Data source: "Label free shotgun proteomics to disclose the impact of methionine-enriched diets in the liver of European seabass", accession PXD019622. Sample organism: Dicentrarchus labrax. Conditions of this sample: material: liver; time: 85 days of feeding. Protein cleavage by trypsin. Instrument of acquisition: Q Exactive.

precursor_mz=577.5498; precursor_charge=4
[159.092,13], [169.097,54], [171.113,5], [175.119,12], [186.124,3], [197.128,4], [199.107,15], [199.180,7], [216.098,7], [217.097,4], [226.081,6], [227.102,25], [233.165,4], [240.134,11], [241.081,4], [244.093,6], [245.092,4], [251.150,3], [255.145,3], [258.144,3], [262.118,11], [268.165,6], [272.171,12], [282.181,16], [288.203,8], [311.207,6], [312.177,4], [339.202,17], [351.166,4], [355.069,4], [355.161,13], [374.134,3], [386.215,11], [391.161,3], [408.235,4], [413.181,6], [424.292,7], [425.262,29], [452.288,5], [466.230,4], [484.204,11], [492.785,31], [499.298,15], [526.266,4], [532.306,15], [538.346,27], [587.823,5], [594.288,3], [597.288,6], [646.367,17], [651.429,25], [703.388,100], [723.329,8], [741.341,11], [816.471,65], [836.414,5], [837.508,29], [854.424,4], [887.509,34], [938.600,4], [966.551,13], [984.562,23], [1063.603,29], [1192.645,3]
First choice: EKPEQELFNEPEWLIHLR
Confidence in the match: very high
PTMs: none
Elemental formula: C106H159N27O31
Explained intensity: 42%
From protein: Protein transport protein sec16 (sec16a, A0A8C4E789)
Organism: Dicentrarchus labrax
Precursor neutral mass: 2306.170 Da
Residues the ladder does not order: E1-K2, P3-E6, F8-N9
Assigned peaks: 175.119 y(1); 288.203 y(2); 425.262 y(3); 538.346 y(4); 651.429 y(5); 837.508 y(6); 966.551 y(7); 1063.603 y(8); 532.306 y(8)^2; 1192.645 y(9); 258.144 b(2); 741.341 b(6); 854.424 b(7); 408.235 y(3)-NH3; 587.823 y(9)-H2O^2; 240.134 b(2)-H2O; 169.097 b(3)-H2O^2; 466.230 b(4)-H2O; 594.288 b(5)-H2O; 723.329 b(6)-H2O; 836.414 b(7)-H2O; 355.161 PEQ internal; 391.161 FNE internal; 413.181 PEW internal; 484.204 PEQE internal; 526.266 PEWL internal; 597.288 PEQEL internal; 159.092 imm. W